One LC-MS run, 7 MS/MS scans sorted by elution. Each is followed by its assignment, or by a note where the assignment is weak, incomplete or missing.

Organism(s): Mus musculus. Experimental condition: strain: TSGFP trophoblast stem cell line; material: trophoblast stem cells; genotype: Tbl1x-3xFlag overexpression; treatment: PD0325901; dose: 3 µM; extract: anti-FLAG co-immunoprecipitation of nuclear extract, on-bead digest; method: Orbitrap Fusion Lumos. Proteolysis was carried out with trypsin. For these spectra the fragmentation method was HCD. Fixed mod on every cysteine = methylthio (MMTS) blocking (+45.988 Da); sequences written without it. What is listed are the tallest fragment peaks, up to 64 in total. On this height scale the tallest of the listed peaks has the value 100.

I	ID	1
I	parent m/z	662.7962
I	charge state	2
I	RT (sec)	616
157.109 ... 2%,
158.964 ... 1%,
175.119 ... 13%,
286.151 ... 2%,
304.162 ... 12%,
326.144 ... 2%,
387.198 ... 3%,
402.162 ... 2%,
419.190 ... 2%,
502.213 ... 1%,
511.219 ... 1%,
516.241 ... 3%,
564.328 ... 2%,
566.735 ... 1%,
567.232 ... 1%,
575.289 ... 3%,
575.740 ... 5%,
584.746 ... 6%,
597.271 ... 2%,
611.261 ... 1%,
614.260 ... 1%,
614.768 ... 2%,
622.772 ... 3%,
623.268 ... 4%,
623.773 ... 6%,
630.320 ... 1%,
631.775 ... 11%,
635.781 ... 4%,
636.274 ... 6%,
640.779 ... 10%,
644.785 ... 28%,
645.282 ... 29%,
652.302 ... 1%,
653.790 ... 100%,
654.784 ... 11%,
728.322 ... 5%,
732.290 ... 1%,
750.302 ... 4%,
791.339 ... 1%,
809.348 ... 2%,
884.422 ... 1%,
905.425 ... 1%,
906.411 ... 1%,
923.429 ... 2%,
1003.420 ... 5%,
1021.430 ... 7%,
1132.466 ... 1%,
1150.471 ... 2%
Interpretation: RTEEPDRDER, carrying a sodium ion in place of a proton (+21.982 Da) at an undetermined site
Est. probability: 90%
Fragment annotation:
| m/z | ion |
|---|---|
| 157.109 | y1-H2O+ |
| 175.119 | y1+ |
| 286.151 | y2-H2O+ |
| 304.162 | y2+ |
| 387.198 | b3+ |
| 402.162 | y3-NH3+ |
| 419.190 | y3+ |
| 502.213 | b8-H2O++ |
| 511.219 | b8++ |
| 516.241 | b4+ |
| 566.735 | b9-H2O++ |
| 567.232 | b9-NH3++ |
| 575.289 | y4+ |
| 575.740 | b9++ |
| 584.746 | y9++ |
| 653.790 | parent-H2O++ |
| 732.290 | b6-H2O+ |
| 750.302 | b6+ |
| 791.339 | y6-H2O+ |
| 809.348 | y6+ |
| 906.411 | b7+ |
| 1003.420 | b8-H2O+ |
| 1021.430 | b8+ |
| 1132.466 | b9-H2O+ |
| 1150.471 | b9+ |

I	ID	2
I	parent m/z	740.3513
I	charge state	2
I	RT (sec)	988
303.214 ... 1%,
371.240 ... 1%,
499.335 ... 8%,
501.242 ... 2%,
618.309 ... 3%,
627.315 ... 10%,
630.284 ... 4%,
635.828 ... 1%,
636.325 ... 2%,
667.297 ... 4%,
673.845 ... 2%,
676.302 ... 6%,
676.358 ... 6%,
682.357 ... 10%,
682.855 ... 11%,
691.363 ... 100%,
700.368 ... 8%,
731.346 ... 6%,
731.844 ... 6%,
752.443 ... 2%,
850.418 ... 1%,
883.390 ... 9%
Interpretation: RNTEEPSS[Phospho]PVRK
Est. probability: 75%
Not ruled out: RNTEEPS[Phospho]SPVRK 10%
Fragment annotation, taking the likeliest candidate:
| m/z | ion |
|---|---|
| 303.214 | y2+ |
| 499.335 | y4+ |
| 501.242 | b4+ |
| 618.309 | b11-H3PO4++ |
| 630.284 | b5+ |
| 667.297 | b11++ |
| 691.363 | parent-H3PO4++ |
| 731.346 | parent-H2O++ |
| 731.844 | parent-NH3++ |
| 752.443 | y7-H3PO4+ |
| 850.418 | y7+ |
| 883.390 | b8-H3PO4+ |

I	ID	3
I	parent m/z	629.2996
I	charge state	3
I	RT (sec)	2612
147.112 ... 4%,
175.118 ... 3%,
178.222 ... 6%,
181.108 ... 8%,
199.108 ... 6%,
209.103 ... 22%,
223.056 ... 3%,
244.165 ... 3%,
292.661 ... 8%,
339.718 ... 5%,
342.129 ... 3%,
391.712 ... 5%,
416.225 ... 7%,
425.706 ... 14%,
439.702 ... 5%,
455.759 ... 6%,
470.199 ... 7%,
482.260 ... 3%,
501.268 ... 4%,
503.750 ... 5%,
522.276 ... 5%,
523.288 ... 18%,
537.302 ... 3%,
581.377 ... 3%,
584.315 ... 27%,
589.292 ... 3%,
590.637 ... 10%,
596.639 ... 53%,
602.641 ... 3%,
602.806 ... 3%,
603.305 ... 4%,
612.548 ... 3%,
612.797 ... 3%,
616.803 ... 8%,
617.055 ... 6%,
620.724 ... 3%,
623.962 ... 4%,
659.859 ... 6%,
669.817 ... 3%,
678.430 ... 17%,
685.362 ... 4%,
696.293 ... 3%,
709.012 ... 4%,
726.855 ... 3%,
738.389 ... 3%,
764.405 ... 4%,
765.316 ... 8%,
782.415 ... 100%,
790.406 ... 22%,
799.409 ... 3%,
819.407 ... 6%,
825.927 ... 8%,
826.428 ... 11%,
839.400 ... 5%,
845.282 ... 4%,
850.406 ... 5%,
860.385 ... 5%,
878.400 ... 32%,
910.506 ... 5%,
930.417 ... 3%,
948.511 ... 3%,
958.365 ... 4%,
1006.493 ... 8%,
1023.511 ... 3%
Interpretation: HASSSPES[Phospho]LKPTPAPGSR
Est. probability: 98%
Precursor error: +2.0 ppm
Explained intensity: 69%
Fragment annotation:
| m/z | ion |
|---|---|
| 175.118 | y1+ |
| 181.108 | a2+ |
| 199.108 | PT internal |
| 209.103 | b2+ |
| 292.661 | y6++ |
| 391.712 | y8++ |
| 416.225 | y4+ |
| 439.702 | b9-H3PO4++ |
| 455.759 | y9++ |
| 470.199 | b5+ |
| 503.750 | b10-H3PO4++ |
| 584.315 | y6+ |
| 596.639 | parent-H3PO4+++ |
| 602.806 | b12-H3PO4++ |
| 603.305 | b12-H3PO4++ isotope |
| 659.859 | y13-H3PO4++ |
| 685.362 | y7+ |
| 696.293 | b7+ |
| 764.405 | y8-H2O+ |
| 765.316 | b8-H3PO4+ |
| 782.415 | y8+ |
| 790.406 | y16-H3PO4++ |
| 825.927 | y17-H3PO4++ |
| 826.428 | y17-H3PO4++ isotope |
| 839.400 | y16++ |
| 845.282 | b8-H2O+ |
| 878.400 | b9-H3PO4+ |
| 910.506 | y9+ |
| 958.365 | b9-H2O+ |
| 1006.493 | b10-H3PO4+ |

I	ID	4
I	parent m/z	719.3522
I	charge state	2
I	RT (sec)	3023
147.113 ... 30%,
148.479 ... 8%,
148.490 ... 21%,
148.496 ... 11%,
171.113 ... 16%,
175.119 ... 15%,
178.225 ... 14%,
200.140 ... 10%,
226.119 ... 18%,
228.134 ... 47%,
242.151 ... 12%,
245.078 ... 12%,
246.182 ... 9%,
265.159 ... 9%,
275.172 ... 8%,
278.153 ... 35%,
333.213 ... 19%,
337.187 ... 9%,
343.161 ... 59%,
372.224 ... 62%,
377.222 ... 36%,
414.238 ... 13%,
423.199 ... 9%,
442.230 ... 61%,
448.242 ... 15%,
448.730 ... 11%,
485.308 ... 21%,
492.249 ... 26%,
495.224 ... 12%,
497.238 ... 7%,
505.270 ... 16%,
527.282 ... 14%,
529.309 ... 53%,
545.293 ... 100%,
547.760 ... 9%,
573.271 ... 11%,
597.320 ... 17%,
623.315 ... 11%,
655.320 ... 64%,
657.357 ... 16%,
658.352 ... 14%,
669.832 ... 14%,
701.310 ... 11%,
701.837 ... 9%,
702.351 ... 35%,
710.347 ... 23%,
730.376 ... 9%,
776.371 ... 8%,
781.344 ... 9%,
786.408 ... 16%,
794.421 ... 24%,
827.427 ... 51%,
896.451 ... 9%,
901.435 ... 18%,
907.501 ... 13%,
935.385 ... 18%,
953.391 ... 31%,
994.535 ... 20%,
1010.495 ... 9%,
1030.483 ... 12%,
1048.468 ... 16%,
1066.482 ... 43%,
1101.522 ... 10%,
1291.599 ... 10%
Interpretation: Q[Deamidated]DAQSLHGDIPQK
Est. probability: 95%
Precursor error: +0.2 ppm
Explained intensity: 28%
Fragment annotation:
| m/z | ion |
|---|---|
| 147.113 | y1+ |
| 245.078 | b2+ |
| 275.172 | y2+ |
| 372.224 | y3+ |
| 423.199 | LHGD internal |
| 485.308 | y4+ |
| 573.271 | b11-H2O++ |
| 597.320 | y11++ |
| 657.357 | y6+ |
| 710.347 | parent-H2O++ |
| 781.344 | b7+ |
| 794.421 | y7+ |
| 907.501 | y8+ |
| 935.385 | b9-H2O+ |
| 953.391 | b9+ |
| 994.535 | y9+ |
| 1048.468 | b10-H2O+ |
| 1066.482 | b10+ |
| 1291.599 | b12+ |

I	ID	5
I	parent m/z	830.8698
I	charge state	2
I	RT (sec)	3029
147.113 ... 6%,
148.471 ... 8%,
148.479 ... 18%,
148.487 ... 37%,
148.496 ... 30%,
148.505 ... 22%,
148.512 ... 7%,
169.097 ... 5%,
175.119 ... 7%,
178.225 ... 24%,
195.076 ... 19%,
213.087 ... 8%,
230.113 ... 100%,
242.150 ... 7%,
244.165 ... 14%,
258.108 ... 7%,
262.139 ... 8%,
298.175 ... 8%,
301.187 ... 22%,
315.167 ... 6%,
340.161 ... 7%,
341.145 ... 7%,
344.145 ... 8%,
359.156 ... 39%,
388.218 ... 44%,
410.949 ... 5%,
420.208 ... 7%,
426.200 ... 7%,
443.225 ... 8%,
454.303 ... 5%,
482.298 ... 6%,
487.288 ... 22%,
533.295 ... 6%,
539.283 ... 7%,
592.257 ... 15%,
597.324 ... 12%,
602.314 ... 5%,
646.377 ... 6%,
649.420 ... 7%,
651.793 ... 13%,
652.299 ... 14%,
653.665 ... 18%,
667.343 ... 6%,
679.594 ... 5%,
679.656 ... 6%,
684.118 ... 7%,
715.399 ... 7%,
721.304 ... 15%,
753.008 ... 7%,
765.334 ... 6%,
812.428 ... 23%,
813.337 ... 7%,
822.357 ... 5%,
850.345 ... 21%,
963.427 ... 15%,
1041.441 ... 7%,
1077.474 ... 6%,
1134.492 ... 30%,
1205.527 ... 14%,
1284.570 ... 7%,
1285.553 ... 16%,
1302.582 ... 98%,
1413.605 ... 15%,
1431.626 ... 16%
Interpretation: TQEPAGNLEEN[Deamidated]TNDK
Est. probability: 60%
Not ruled out: TQEPAGNLEENTN[Deamidated]DK 40%
Fragment annotation, taking the likeliest candidate:
| m/z | ion |
|---|---|
| 147.113 | y1+ |
| 169.097 | PA internal |
| 213.087 | b2-NH3+ |
| 230.113 | b2+ |
| 258.108 | QE internal |
| 262.139 | y2+ |
| 340.161 | PAGN internal |
| 341.145 | b3-H2O+ |
| 359.156 | b3+ |
| 426.200 | QEPA internal |
| 592.257 | y5+ |
| 651.793 | y12++ |
| 652.299 | y12++ isotope |
| 721.304 | y6+ |
| 822.357 | parent-NH3++ |
| 850.345 | y7+ |
| 963.427 | y8+ |
| 1077.474 | y9+ |
| 1134.492 | y10+ |
| 1205.527 | y11+ |
| 1284.570 | y12-H2O+ |
| 1285.553 | b12+ |
| 1302.582 | y12+ |
| 1413.605 | y13-H2O+ |
| 1431.626 | y13+ |

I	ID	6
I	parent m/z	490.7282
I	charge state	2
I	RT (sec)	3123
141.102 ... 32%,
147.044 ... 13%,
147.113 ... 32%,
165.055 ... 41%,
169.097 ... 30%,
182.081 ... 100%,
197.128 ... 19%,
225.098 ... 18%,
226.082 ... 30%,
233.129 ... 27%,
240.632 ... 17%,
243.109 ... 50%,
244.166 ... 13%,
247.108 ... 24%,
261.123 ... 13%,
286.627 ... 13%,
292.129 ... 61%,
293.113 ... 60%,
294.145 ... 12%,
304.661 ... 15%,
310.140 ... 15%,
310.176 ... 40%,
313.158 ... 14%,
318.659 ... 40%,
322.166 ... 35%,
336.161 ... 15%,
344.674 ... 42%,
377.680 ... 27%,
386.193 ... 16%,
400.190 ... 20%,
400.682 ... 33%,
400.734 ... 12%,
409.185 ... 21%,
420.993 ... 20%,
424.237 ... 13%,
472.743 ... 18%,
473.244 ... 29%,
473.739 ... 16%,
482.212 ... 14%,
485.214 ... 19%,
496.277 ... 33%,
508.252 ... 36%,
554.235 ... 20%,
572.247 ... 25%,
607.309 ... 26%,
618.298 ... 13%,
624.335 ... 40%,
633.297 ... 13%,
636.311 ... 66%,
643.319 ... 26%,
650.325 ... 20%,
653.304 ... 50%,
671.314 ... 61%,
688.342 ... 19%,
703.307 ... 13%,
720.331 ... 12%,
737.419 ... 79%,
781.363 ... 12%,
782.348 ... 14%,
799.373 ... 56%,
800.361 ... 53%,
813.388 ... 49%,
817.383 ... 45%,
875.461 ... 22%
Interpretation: YPSHSVQY
Est. probability: 99%
Precursor error: +1.9 ppm
Explained intensity: 52%
Fragment annotation:
| m/z | ion |
|---|---|
| 182.081 | y1+ |
| 225.098 | SH internal |
| 233.129 | a2+ |
| 243.109 | b4++ |
| 261.123 | b2+ |
| 286.627 | b5++ |
| 292.129 | y2-H2O+ |
| 293.113 | y2-NH3+ |
| 310.140 | y2+ |
| 336.161 | b6++ |
| 400.190 | b7++ |
| 400.682 | y7-NH3++ |
| 409.185 | PSHS internal |
| 482.212 | parent-NH3++ |
| 485.214 | b4+ |
| 508.252 | PSHSV internal |
| 554.235 | b5-H2O+ |
| 572.247 | b5+ |
| 633.297 | y5+ |
| 636.311 | PSHSVQ internal |
| 643.319 | a6+ |
| 653.304 | b6-H2O+ |
| 671.314 | b6+ |
| 703.307 | y6-NH3+ |
| 720.331 | y6+ |
| 781.363 | b7-H2O+ |
| 782.348 | b7-NH3+ |
| 799.373 | b7+ |
| 800.361 | y7-NH3+ |
| 817.383 | y7+ |

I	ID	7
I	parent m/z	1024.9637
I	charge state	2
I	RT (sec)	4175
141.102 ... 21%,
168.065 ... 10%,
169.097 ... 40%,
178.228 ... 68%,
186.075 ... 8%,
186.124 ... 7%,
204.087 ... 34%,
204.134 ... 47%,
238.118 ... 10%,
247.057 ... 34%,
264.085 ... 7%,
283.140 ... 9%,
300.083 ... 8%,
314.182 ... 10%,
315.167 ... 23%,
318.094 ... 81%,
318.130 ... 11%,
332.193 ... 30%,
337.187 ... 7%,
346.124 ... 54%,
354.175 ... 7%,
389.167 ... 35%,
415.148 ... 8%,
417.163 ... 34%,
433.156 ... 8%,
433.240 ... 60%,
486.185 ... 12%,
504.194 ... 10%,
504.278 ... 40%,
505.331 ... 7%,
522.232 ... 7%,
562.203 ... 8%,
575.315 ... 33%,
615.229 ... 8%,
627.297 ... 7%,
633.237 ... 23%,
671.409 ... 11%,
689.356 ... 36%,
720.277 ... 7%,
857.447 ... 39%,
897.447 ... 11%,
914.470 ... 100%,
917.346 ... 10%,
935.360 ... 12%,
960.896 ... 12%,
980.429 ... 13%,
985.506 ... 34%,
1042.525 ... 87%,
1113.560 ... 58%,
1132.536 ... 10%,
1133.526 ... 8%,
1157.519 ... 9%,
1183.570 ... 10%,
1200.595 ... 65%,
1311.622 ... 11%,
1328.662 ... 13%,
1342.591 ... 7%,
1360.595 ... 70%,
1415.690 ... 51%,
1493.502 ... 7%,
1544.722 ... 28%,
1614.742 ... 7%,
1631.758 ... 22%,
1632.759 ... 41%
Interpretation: APCVSESQSAGAGPANAATQGK with an M+1 precursor
Est. probability: 99%
Explained intensity: 80%
Fragment annotation:
| m/z | ion |
|---|---|
| 141.102 | a2+ |
| 169.097 | b2+ |
| 186.124 | y2-H2O+ |
| 204.134 | y2+ |
| 247.057 | PC internal |
| 283.140 | PAN internal |
| 300.083 | b3-H2O+ |
| 314.182 | y3-H2O+ |
| 315.167 | y3-NH3+ |
| 318.094 | b3+ |
| 332.193 | y3+ |
| 346.124 | PCV internal |
| 354.175 | PANA internal |
| 389.167 | a4+ |
| 417.163 | b4+ |
| 433.156 | PCVS internal |
| 433.240 | y4+ |
| 486.185 | b5-H2O+ |
| 504.194 | b5+ |
| 504.278 | y5+ |
| 562.203 | PCVSE internal |
| 575.315 | y6+ |
| 615.229 | b6-H2O+ |
| 633.237 | b6+ |
| 689.356 | y7+ |
| 857.447 | y9+ |
| 897.447 | y10-NH3+ |
| 914.470 | y10+ |
| 917.346 | b9-H2O+ |
| 935.360 | b9+ |
| 980.429 | y21-NH3++ |
| 985.506 | y11+ |
| 1042.525 | y12+ |
| 1113.560 | y13+ |
| 1183.570 | y14-NH3+ |
| 1200.595 | y14+ |
| 1311.622 | y15-NH3+ |
| 1328.662 | y15+ |
| 1415.690 | y16+ |
| 1544.722 | y17+ |
| 1614.742 | y18-NH3+ |
| 1631.758 | y18+ |
| 1632.759 | y18+ isotope |